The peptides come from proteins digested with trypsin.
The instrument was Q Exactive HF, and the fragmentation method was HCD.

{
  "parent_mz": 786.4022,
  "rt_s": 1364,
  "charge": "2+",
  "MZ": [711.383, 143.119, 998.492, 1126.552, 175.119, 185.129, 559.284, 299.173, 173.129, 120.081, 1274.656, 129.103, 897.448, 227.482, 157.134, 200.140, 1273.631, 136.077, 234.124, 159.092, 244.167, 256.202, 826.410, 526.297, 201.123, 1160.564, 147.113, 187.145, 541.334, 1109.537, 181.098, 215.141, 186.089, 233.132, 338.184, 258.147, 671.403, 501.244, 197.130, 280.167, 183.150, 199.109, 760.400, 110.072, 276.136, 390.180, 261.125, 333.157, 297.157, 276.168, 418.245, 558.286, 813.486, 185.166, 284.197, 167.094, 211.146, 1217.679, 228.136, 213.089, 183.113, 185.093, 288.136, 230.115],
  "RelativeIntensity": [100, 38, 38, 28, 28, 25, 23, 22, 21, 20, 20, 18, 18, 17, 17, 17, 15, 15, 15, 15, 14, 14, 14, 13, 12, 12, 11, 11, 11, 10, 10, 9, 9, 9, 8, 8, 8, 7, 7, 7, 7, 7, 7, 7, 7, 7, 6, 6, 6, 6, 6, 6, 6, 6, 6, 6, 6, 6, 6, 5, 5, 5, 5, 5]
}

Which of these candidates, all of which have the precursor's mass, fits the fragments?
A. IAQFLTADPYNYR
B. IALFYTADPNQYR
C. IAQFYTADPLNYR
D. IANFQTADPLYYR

Option: D; peptide: IANFQTADPLYYR. Matched b and y ions per candidate: 3 for A, 3 for B, 3 for C and 11 for D.

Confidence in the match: fairly high
Ions assigned: 120.081 Imm-F | 136.077 Imm-Y | 157.134 a2+ | 175.119 y1+ | 183.150 internal PL-CO | 185.093 internal DP-CO | 185.129 b2+ | 186.089 internal AN | 211.146 internal PL | 213.089 internal DP | 230.115 internal QT | 276.136 internal FQ | 299.173 b3+ | 333.157 internal ANF | 338.184 y2+ | 390.180 internal NFQ | 501.244 y3+ | 711.383 y5+ | 826.410 y6+ | 897.448 y7+ | 998.492 y8+ | 1109.537 y9-NH3+ | 1126.552 y9+ | 1273.631 y10+